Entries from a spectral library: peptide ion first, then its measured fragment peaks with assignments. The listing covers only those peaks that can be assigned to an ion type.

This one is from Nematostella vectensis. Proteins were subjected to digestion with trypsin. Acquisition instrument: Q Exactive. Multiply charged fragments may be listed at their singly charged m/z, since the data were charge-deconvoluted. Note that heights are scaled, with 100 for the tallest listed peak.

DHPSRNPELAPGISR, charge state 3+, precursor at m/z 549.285
#1 175.119 (3) y1
#2 201.124 (3) internal IS
#3 225.098 (9) a2
#4 235.083 (4) b2-H2O
#5 253.093 (33) b2
#6 529.309 (17) y5
#7 600.344 (3) y6
#8 681.332 (4) internal PSRNPE
#9 713.430 (4) y7
#10 915.405 (3) b8-H2O
#11 933.417 (4) b8
#12 939.523 (3) y9
#13 1046.500 (3) b9
#14 1375.735 (8) y13-H2O
#15 1393.754 (100) y13
#16 1530.816 (3) y14
#17 1645.843 (7) precursor
Match confidence: 99%

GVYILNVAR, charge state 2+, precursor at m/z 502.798
#1 72.081 (15) V immonium
#2 86.097 (93) L/I immonium
#3 129.102 (49) a2
#4 136.076 (100) Y immonium
#5 157.097 (13) b2
#6 175.119 (11) y1
#7 199.180 (21) internal IL-CO
#8 227.175 (3) internal IL
#9 228.133 (1) internal LN
#10 249.160 (29) internal YI-CO
#11 277.154 (9) internal YI
#12 320.160 (24) b3
#13 345.222 (3) y3
#14 405.251 (2) a4
#15 433.243 (2) b4
#16 459.268 (25) y4
#17 572.352 (71) y5
#18 685.436 (30) y6
#19 848.497 (21) y7
Match confidence: 99%

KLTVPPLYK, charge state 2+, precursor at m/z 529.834
#1 84.081 (71) K-NH3 immonium
#2 86.097 (83) L/I immonium
#3 129.102 (100) y1-H2O
#4 130.086 (12) y1-NH3
#5 136.076 (32) Y immonium
#6 147.113 (19) y1
#7 242.186 (9) b2
#8 310.176 (8) y2
#9 617.365 (56) y5
#10 817.480 (18) y7
#11 930.562 (9) y8
Match confidence: 99%

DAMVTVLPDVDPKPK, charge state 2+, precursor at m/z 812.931
#1 129.102 (63) y1-H2O
#2 187.071 (27) b2
#3 226.154 (23) y2-H2O
#4 244.165 (39) y2
#5 318.112 (65) b3
#6 417.176 (24) b4
#7 469.314 (90) y4
#8 500.218 (46) b5-H2O
#9 599.285 (40) b6-H2O
#10 895.487 (100) y8
#11 1008.567 (60) y9
#12 1208.691 (61) y11
Match confidence: 99%

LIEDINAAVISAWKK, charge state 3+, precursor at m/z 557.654
#1 129.102 (35) y1-H2O
#2 147.113 (11) y1
#3 159.092 (11) W immonium
#4 199.180 (100) a2
#5 227.175 (22) b2
#6 358.161 (11) internal IED
#7 619.355 (35) y5
#8 713.889 (11) y13-H2O++
#9 732.439 (36) y6
#10 831.510 (40) y7
#11 902.547 (29) y8
#12 973.579 (19) y9
#13 1087.626 (28) y10
#14 1444.780 (16) y13
Match confidence: 99%